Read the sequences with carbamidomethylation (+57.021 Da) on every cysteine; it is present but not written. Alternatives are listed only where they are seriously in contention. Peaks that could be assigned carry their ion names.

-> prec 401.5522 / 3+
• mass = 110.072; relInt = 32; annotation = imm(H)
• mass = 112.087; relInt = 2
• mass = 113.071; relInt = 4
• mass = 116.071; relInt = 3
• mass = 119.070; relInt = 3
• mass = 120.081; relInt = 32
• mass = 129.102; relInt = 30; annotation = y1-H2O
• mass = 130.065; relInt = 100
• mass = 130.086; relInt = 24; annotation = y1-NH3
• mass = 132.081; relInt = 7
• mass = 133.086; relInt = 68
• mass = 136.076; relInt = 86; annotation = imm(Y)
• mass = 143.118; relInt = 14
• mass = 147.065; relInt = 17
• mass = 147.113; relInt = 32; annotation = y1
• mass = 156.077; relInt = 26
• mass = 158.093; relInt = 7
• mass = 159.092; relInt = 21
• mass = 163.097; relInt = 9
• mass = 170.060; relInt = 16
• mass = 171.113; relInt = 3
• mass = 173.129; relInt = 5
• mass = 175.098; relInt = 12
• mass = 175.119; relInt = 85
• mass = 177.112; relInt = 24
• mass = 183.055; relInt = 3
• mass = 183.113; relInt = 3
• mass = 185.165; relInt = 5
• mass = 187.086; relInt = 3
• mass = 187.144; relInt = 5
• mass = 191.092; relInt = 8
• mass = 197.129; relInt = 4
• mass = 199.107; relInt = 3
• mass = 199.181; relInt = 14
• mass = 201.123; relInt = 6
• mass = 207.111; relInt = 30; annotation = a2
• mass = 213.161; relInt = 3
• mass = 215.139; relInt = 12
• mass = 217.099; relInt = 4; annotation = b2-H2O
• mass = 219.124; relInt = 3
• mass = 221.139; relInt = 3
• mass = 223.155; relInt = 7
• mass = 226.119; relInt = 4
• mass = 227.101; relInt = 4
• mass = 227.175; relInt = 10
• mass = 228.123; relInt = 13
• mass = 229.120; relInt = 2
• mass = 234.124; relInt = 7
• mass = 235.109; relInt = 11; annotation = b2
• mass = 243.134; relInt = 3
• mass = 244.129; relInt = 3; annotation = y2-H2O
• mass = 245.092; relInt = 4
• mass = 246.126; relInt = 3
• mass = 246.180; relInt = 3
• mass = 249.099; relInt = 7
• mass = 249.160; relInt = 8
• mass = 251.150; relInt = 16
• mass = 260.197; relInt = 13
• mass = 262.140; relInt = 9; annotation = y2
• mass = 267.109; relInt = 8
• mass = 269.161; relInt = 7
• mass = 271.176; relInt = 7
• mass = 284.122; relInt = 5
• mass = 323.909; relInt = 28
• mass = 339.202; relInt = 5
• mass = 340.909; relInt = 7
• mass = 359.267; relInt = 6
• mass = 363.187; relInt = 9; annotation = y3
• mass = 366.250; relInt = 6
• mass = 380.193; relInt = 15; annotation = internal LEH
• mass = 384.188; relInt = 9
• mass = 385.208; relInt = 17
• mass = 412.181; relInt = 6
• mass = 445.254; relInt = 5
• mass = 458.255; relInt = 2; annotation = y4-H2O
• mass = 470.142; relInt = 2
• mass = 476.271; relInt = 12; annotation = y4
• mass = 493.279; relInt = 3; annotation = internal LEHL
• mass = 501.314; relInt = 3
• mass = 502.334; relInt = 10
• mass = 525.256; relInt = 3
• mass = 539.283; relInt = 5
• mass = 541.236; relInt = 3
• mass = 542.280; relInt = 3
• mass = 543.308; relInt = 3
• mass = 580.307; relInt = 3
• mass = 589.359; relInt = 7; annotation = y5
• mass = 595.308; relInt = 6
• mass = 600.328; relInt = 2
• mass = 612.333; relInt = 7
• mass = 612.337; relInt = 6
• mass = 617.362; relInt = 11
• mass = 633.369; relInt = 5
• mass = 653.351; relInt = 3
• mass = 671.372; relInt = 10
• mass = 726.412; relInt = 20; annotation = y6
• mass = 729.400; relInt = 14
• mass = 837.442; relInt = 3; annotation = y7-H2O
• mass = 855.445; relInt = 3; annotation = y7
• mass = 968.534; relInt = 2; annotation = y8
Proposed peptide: AYLEHLLTDK
Confidence: 99%
Modifications: none
Elemental formula: C55H87N13O17
Monoisotopic mass: 1201.6343 Da
Precursor error: +0.4 ppm
Bond coverage: 8 of 9
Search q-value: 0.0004
Observed mass: 1201.635 Da
Cleavage: one end was not made by the enzyme

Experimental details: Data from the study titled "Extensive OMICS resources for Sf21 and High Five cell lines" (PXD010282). The study covers Spodoptera frugiperda and Trichoplusia ni. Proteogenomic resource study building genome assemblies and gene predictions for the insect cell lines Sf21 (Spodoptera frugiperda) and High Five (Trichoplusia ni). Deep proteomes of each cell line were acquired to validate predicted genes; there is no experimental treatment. Sample conditions: strain: Sf21; material: cells; extract: tryptic peptides, high pH reversed-phase prefractionated; method: MaxQuant Andromeda peak list, HCD FTMS. For digestion, trypsin was used. Processing: isotope clusters collapsed and converted to charge 1; other peaks left as measured.